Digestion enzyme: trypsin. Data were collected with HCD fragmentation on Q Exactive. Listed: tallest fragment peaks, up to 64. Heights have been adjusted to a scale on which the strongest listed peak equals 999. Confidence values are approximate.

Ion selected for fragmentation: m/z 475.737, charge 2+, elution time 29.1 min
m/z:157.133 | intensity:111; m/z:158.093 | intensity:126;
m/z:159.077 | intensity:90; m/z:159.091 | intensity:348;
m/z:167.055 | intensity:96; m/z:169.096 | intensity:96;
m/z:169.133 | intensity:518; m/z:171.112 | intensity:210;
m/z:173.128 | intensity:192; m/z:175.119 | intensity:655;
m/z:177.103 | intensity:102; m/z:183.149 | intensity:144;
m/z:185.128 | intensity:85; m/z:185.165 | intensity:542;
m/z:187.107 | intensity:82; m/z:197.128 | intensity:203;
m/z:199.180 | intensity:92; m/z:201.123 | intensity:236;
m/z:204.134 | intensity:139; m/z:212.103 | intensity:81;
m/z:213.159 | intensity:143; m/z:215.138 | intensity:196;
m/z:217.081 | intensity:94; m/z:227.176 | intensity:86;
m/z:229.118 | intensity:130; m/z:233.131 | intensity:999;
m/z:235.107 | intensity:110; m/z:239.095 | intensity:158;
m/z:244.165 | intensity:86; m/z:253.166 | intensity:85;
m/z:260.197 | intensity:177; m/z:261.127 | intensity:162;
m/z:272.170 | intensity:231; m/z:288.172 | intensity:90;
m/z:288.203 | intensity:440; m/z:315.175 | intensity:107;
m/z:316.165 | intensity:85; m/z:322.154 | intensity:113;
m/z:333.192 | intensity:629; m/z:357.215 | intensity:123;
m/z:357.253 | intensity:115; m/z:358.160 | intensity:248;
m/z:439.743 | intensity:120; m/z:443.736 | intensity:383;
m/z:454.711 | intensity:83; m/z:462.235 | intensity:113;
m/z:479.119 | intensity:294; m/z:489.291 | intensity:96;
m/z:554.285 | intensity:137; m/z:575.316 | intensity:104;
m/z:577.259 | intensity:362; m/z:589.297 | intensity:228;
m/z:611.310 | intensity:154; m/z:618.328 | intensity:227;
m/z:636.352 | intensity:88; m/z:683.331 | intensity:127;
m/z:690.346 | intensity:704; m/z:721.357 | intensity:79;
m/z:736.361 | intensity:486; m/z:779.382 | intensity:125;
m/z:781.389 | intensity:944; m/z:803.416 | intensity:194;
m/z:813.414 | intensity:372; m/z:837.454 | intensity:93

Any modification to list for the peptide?
Yes. Modification list: oxidation on M1.

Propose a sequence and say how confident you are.
M(ox)ILDEWK (near certain)

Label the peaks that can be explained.
* 159.091 = immonium W
* 197.128 = b2-CH4SO
* 233.131 = a2
* 261.127 = b2
* 316.165 = y2-NH3
* 333.192 = y2
* 358.160 = int. LDE
* 443.736 = prec-CH4SO^2
* 462.235 = y3
* 554.285 = b5-CH4SO
* 577.259 = y4
* 690.346 = y5